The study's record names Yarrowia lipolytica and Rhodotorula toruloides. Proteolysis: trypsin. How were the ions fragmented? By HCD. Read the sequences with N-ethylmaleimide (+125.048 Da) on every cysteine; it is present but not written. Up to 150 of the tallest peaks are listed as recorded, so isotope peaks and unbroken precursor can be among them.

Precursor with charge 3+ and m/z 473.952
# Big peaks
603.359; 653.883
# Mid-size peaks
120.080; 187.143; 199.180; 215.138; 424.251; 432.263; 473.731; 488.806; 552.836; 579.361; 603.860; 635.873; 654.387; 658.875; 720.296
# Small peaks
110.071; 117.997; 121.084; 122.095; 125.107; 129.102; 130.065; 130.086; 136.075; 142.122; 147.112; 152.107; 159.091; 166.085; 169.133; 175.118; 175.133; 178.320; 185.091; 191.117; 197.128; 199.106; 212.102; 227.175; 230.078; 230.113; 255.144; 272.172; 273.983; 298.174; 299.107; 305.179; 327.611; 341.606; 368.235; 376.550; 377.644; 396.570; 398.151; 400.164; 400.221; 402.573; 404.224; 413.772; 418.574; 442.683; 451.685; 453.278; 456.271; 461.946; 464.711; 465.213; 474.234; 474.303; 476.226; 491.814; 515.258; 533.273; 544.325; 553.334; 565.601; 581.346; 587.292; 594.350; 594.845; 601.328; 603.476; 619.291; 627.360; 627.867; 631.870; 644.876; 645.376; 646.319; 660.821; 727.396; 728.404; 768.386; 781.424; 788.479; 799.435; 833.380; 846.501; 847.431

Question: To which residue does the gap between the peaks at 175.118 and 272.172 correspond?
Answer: The gap amounts to 97.054; the matching residue is proline (P) at residue mass 97.053.

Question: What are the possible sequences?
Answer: ITTQLQRPPLPR
Confidence: high

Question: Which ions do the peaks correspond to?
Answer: 175.118 y1, 187.143 a2, 197.128 b2-H2O, 212.102 int TQ-H2O, 215.138 b2, 230.113 int TQ, 255.144 y2-NH3, 272.172 y2, 298.174 b3-H2O, 368.235 y6++, 402.573 y10+++, 432.263 y7++, 488.806 y8++, 544.325 y9-NH3++, 552.836 y9++, 553.334 y9++ isotope, 579.361 y5, 594.350 y10-H2O++, 594.845 y10-NH3++, 603.359 y10++, 603.860 y10++ isotope, 644.876 y11-H2O++, 645.376 y11-H2O++ isotope, 653.883 y11++, 654.387 y11++ isotope, 846.501 y7-NH3